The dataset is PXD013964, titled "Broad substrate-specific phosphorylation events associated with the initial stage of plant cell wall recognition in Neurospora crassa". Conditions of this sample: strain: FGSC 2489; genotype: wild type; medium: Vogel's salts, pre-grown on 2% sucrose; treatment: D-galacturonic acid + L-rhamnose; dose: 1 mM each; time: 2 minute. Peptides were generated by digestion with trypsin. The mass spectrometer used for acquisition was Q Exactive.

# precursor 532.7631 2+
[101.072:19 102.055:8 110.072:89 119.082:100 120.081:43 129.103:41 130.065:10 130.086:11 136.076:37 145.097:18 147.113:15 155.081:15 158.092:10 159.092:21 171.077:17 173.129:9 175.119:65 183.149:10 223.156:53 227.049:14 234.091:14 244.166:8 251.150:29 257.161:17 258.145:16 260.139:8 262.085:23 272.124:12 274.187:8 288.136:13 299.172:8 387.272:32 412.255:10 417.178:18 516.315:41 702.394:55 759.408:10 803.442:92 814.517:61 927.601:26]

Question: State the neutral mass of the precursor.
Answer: By the relation M = (m/z − 1.00728) × 2, M is 1063.512 Da.

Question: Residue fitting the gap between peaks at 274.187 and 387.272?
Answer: The gap amounts to 113.085; the matching residue is leucine or isoleucine (L/I) at residue mass 113.084.

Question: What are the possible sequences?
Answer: TC(+57.02)TWELVR (99%)

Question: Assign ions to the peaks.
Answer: 175.119 y1; 274.187 y2; 387.272 y3; 516.315 y4; 702.394 y5; 803.442 y6; 262.085 b2; 158.092 y1-NH3; 257.161 y2-NH3; 234.091 a2; 417.178 TWE internal; 102.055 imm. E; 159.092 imm. W